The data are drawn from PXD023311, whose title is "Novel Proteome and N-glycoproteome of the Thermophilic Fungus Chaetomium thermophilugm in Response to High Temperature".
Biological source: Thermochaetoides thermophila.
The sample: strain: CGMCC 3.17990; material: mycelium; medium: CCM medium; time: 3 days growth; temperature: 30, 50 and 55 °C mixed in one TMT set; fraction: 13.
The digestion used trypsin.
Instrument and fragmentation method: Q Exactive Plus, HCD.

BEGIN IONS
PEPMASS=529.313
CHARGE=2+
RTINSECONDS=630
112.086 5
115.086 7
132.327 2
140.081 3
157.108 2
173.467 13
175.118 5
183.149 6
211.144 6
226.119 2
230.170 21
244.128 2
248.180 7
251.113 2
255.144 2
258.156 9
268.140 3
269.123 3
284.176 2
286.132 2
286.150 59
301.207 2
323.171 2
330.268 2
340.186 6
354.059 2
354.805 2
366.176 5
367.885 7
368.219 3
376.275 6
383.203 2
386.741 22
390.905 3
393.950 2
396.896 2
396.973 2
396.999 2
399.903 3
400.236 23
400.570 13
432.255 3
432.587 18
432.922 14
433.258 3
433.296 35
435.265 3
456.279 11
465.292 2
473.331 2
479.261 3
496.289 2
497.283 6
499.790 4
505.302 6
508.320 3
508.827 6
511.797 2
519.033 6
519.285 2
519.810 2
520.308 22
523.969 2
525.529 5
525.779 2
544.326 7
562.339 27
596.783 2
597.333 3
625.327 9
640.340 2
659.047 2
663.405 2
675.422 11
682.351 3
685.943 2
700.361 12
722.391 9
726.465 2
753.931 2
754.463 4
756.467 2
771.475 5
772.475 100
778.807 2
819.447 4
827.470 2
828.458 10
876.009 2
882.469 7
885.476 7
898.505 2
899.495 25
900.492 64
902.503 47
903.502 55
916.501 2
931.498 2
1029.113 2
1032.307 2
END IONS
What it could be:
1. (+42.01)-SRPLEGK(+229.16) (very strong)
Modified residues: acetylation on the N-terminus and a TMT 6/10/11-plex tag on K7
Molecular formula: C43[13C]4H81N12[15N]O14
Calculated mass: 1056.6130 Da
Intensity explained: 43%
Backbone bonds with an ion: 5 of 6
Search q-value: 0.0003
Protein: Ketoreductase domain-containing protein (CTHT_0063500, G0SEE9)
Assigned peaks:
y1 +K(+229.16): 376.275
y2 +G: 433.296
y3 +E: 562.339
y4 +L: 675.422
y5 +P: 772.475
y5++: 386.741
b2 +(+42.01)-SR: 286.150
b3 +P: 383.203
b4 +L: 496.289
b5 +E: 625.327
b6 +G: 682.351
y3-H2O: 544.326
y5-H2O: 754.463
y6-NH3++: 456.279
b2-H2O: 268.140
b2-NH3: 269.123
b3-NH3: 366.176
b4-NH3: 479.261
a2: 258.156
a5: 597.333
p-H2O++: 520.308
internal PLE: 340.186
Imm-R-NH3: 112.086
intact tag: 230.170